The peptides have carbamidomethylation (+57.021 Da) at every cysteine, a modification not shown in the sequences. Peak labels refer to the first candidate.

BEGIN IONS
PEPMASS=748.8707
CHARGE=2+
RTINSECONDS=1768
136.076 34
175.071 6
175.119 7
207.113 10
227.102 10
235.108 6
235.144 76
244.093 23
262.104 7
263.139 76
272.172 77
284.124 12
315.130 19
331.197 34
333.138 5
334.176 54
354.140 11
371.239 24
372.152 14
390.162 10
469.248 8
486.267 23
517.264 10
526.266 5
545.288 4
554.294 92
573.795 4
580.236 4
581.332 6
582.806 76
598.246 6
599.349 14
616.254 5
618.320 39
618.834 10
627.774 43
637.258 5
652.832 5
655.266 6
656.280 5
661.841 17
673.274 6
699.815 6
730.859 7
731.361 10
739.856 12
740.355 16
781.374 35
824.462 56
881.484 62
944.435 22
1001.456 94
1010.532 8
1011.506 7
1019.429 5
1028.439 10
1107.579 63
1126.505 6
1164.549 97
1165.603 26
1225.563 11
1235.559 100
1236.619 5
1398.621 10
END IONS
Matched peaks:
  554.294 y_10^2
  272.172 y_2
  582.806 y_11^2
  1107.579 y_10
  881.484 y_8
  824.462 y_7
  618.320 y_12^2
  371.239 y_3
  244.093 b_3-H2O
  486.267 y_4
  315.130 b_4-H2O
  661.841 y_13^2
  740.355 prec-NH3^2
  372.152 b_5-H2O
  599.349 y_5
  284.124 internal GPE
  739.856 prec-H2O^2
  1225.563 b_13
  390.162 b_5
  227.102 internal PE
  1010.532 y_9
  469.248 y_4-NH3
  262.104 b_3
  175.119 y_1
  598.246 b_7-H2O
  655.266 b_8-H2O
  175.071 b_2
  673.274 b_8
  1126.505 b_12
  581.332 y_5-H2O
  616.254 b_7
  652.832 y_13-H2O^2
  333.138 b_4
  545.288 y_10-H2O^2
  573.795 y_11-H2O^2
Interpretation: SSSAGPEGPQLDVPR (prob. 99%)
PTMs: none | Theoretical neutral mass: 1495.7267 Da | Matched intensity: 48% | Precursor neutral mass: 1495.727 Da

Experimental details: Sample conditions: run type: standard. Spectra were acquired by HCD fragmentation. Origin: chemical peptide synthesis.